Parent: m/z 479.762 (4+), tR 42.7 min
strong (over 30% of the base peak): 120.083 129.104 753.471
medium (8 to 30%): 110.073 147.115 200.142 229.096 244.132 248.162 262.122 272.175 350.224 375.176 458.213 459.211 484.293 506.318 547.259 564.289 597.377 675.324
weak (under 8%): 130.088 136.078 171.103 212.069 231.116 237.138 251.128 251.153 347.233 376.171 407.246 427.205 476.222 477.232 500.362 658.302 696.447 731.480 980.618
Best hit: KDMTAQFNNLGVLHVTK
Confidence in the match: almost certain
PTMs: none
Molecular formula: C84H138N24O25S
From protein: Nuclear factor NF-kappa-B p100 subunit (NFKB2, Q00653)
Location: 127-143
Protein's organism: Homo sapiens
Measured neutral mass: 1915.019 Da
Fragment ions: Imm-H (110.073), Imm-F (120.083), y1-18 (129.104), y1-17 (130.088), y1 (147.115), internal-NN (229.096), internal-HV (237.138), b2 (244.132), y2 (248.162), internal-LH (251.153), internal-FN (262.122), y3 (347.233), internal-VLH (350.224), b3 (375.176), internal-GVLH (407.246), b4-18 (458.213), b4 (476.222), y4 (484.293), b5 (547.259), y5 (597.377), b6-17 (658.302), b6 (675.324), y6 (696.447), y7 (753.471)

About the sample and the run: This sample is of Homo sapiens origin. The fragments were produced by HCD.